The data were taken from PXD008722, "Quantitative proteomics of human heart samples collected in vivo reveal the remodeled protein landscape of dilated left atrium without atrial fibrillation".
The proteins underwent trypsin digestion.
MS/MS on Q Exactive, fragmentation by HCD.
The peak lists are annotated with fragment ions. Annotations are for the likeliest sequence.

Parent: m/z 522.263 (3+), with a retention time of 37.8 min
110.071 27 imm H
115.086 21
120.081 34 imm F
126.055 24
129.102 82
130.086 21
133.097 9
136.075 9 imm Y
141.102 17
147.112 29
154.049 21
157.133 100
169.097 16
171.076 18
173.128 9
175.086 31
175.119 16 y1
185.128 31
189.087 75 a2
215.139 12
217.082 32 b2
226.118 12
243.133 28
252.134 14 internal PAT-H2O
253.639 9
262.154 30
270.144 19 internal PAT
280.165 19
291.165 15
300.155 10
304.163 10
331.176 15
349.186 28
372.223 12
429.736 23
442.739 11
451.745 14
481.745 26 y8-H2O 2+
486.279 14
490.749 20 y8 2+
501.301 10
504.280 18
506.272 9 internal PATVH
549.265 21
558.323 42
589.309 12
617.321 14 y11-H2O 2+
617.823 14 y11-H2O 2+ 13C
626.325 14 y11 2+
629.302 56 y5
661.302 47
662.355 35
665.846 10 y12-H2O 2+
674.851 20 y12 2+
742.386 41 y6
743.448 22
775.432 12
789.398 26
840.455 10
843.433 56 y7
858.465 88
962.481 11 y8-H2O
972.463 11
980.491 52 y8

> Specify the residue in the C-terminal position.
R, that is, arginine.

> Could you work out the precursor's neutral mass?
It comes to 1563.767 Da, via (m/z − 1.00728) × 3.

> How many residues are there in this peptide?
14 amino acid residues.

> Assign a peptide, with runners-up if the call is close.
1. SEPATVHTIGSYFR: very high, 99%

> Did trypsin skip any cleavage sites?
No missed cleavages.

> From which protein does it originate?
Fibronectin type III and SPRY domain-containing protein 2 (FSD2, A1L4K1), residues 554 to 567.

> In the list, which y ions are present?
y1, y5, y6, y7, y8, y11 and y12.

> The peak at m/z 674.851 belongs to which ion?
That peak, m/z 674.851, is y12 2+: the last 12 residues (PATVHTIGSYFR), charge 2+.